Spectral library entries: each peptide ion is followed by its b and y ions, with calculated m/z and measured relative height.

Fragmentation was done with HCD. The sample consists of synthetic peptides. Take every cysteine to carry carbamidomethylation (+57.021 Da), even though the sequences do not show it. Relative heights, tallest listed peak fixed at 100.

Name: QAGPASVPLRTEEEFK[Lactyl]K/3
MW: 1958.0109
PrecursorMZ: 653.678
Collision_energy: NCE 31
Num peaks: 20
147.113 77 y1+
200.103 28 b2+
257.124 11 b3+
347.229 31 y2+
425.214 9 b5+
494.297 6 y3+
569.791 4 y8++
674.859 100 y10++
724.393 49 y11++
752.383 5 y5+
767.909 72 y12++
803.428 15 y13++
806.902 11 b15++
851.954 39 y14++
880.465 49 y15++
915.983 2 y16++
982.473 4 y7+
1078.600 1 b11+
1251.658 1 y9+
1348.711 14 y10+

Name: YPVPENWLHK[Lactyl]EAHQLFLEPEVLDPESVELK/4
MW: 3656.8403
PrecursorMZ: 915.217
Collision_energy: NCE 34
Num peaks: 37
147.113 9 y1+
260.197 13 y2+
261.123 34 b2+
360.192 15 b3+
389.239 7 y3+
401.221 17 y7++
457.245 3 b4+
458.735 3 y8++
488.308 6 y4+
575.340 13 y5+
601.293 16 b14+++
638.988 12 b15+++
677.859 9 y12++
688.011 11 b16+++
704.383 6 y6+
725.706 2 b17+++
768.720 5 b18+++
801.071 2 b19+++
801.435 100 y7+
837.407 7 b13++
901.436 26 b14++
916.462 44 y8+
957.979 22 b15++
1029.546 28 y9+
1031.513 20 b16++
1061.557 3 y18++
1088.055 13 b17++
1128.615 16 y10+
1136.552 4 b9+
1152.576 36 b18++
1257.657 5 y11+
1265.624 11 b20++
1336.668 6 b10+
1354.710 18 y12+
1465.711 4 b11+
1536.748 3 b12+
1673.807 3 b13+

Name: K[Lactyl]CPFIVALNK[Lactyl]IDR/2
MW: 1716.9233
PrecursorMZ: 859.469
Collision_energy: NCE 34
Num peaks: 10
175.119 100 y1+
290.146 4 y2+
603.346 6 y4+
717.389 18 y5+
830.473 25 y6+
901.510 54 y7+
1000.579 61 y8+
1113.663 29 y9+
1260.731 5 y10+
1357.784 67 y11+

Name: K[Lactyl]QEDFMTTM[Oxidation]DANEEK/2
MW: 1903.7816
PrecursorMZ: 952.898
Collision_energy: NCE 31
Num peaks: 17
147.113 41 y1+
276.155 14 y2+
329.182 100 b2+
458.225 35 b3+
477.198 1 y8++
519.241 10 y4+
573.251 21 b4+
590.278 24 y5+
705.305 9 y6+
852.340 7 y7+
1053.456 4 b8+
1054.436 25 y9+
1185.476 8 y10+
1332.545 8 y11+
1447.572 19 y12+
1576.614 25 y13+
1758.683 2 b14+

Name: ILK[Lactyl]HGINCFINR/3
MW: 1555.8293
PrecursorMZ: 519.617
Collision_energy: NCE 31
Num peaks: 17
145.085 4 y2++
175.119 100 y1+
227.175 60 b2+
282.679 6 b4++
289.162 53 y2+
311.190 3 b5++
402.246 72 y3+
424.753 14 b7++
427.292 4 b3+
549.314 61 y4+
564.350 11 b4+
621.372 44 b5+
691.866 4 b11++
709.345 3 y5+
734.456 8 b6+
848.499 9 b7+
1008.530 1 b8+

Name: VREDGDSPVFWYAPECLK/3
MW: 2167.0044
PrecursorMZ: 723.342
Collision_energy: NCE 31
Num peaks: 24
147.113 46 y1+
256.177 3 b2+
260.197 35 y2+
323.665 2 y5++
380.167 1 b7++
420.228 30 y3+
478.228 6 b9++
549.270 13 y4+
557.268 15 b5+
607.289 6 y9++
646.323 100 y5+
672.295 24 b6+
705.350 23 y11++
717.360 81 y6+
726.333 16 b12++
759.327 41 b7+
856.380 4 b8+
880.423 46 y7+
955.448 67 b9+
1011.457 10 b17++
1066.503 1 y8+
1102.516 54 b10+
1213.571 21 y9+
1619.749 2 b14+

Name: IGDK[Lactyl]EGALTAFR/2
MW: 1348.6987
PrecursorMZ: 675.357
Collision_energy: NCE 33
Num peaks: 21
171.113 6 b2+
175.119 12 y1+
286.140 7 b3+
322.187 10 y2+
393.224 10 y3+
486.256 6 b4+
494.272 21 y4+
532.790 5 y9++
590.304 1 y10++
607.356 21 y5+
615.298 3 b5+
618.815 1 y11++
672.320 1 b6+
678.393 14 y6+
735.415 100 y7+
743.357 2 b7+
856.441 1 b8+
864.457 76 y8+
957.489 1 b9+
1179.600 10 y10+
1236.622 40 y11+

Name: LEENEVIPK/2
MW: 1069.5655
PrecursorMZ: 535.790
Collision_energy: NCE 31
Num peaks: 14
147.113 21 y1+
243.134 59 b2+
244.166 100 y2+
357.250 15 y3+
372.177 4 b3+
456.318 7 y4+
486.219 4 b4+
585.361 3 y5+
615.262 5 b5+
699.404 13 y6+
714.330 9 b6+
827.415 3 b7+
924.467 1 b8+
957.489 19 y8+

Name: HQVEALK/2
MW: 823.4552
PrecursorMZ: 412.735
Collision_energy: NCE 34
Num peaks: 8
147.113 100 y1+
260.197 27 y2+
266.125 54 b2+
331.234 12 y3+
365.193 20 b3+
460.277 6 y4+
494.236 30 b4+
565.273 26 b5+

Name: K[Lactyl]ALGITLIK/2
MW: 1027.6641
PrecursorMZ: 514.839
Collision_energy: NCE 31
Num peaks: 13
147.113 100 y1+
260.197 71 y2+
272.160 32 b2+
373.281 4 y3+
385.245 18 b3+
442.266 6 b4+
474.329 8 y4+
644.434 25 y6+
656.398 2 b6+
757.518 39 y7+
769.482 2 b7+
828.555 23 y8+
882.566 1 b8+

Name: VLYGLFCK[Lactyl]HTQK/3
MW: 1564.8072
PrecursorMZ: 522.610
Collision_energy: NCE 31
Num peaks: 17
147.113 53 y1+
213.160 100 b2+
275.171 19 y2+
376.219 51 y3+
376.223 51 b3+
433.245 1 b4+
437.216 6 y6++
510.750 1 y7++
513.278 54 y4+
546.329 1 b5+
595.803 41 y9++
595.805 41 b9++
713.394 33 y5+
733.877 4 y11++
1020.493 1 y7+
1190.599 7 y9+
1190.603 7 b9+

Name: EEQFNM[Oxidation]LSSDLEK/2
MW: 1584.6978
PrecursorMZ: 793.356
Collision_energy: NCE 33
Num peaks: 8
147.113 100 y1+
259.092 51 b2+
276.155 52 y2+
387.151 29 b3+
389.239 27 y3+
591.298 19 y5+
678.330 82 y6+
791.415 42 y7+

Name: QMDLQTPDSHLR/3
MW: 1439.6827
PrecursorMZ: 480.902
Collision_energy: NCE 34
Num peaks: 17
175.119 45 y1+
213.135 4 y3++
256.651 10 y4++
260.106 4 b2+
288.203 15 y2+
314.164 3 y5++
362.690 51 y6++
375.133 5 b3+
413.214 16 y7++
425.262 12 y3+
488.217 2 b4+
512.294 56 y4+
616.276 2 b5+
627.321 45 y5+
724.374 100 y6+
825.421 21 y7+
953.480 6 y8+

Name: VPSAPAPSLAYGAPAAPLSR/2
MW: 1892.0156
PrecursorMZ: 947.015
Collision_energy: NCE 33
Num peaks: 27
175.119 9 y1+
197.128 15 b2+
262.151 3 y2+
284.160 16 b3+
355.198 23 b4+
452.250 6 b5+
472.288 12 y4+
523.287 20 b6+
543.325 3 y5+
685.875 22 y14++
707.372 3 b8+
711.415 51 y7+
721.394 4 y15++
769.920 12 y16++
782.452 12 y8+
805.438 7 y17++
839.473 36 y9+
897.481 7 y19++
1002.537 45 y10+
1073.574 43 y11+
1186.658 14 y12+
1273.690 11 y13+
1370.743 100 y14+
1441.780 16 y15+
1538.833 79 y16+
1609.870 6 y17+
1696.902 15 y18+